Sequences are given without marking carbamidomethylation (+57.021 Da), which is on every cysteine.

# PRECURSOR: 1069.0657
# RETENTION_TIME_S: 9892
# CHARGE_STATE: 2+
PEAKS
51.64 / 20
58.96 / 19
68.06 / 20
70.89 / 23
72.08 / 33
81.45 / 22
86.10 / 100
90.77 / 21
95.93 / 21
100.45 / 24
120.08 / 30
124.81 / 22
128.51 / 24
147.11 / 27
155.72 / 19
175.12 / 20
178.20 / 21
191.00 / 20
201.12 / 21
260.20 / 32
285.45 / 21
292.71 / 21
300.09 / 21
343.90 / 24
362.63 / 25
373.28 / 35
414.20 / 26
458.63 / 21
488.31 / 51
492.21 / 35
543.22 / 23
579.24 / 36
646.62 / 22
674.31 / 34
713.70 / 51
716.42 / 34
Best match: SGSPYSIQNQLVFDIDLLK 90%
Mass error: +3.1 ppm; Intensity explained: 46%; Bonds covered: 7 of 18; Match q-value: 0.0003; Source protein: Glycogen debranching enzyme (CNAG_04879, J9VS96); Position in protein: 247-265; Species: Cryptococcus neoformans; Precursor neutral mass: 2136.117 Da
Matched peaks: 86.10 = Imm-L/I, 488.31 = y4, 579.24 = b6, 373.28 = y3, 492.21 = b5, 674.31 = b7-H2O, 716.42 = y6, 72.08 = Imm-V, 260.20 = y2, 120.08 = Imm-F, 147.11 = y1, 201.12 = internal SI

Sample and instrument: This sample is of Cryptococcus neoformans VNI origin. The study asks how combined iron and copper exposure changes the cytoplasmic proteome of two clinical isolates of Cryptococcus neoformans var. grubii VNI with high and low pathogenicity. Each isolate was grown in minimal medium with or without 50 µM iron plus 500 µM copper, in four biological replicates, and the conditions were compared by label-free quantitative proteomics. The digestion used trypsin. Instrument | Q Exactive HF.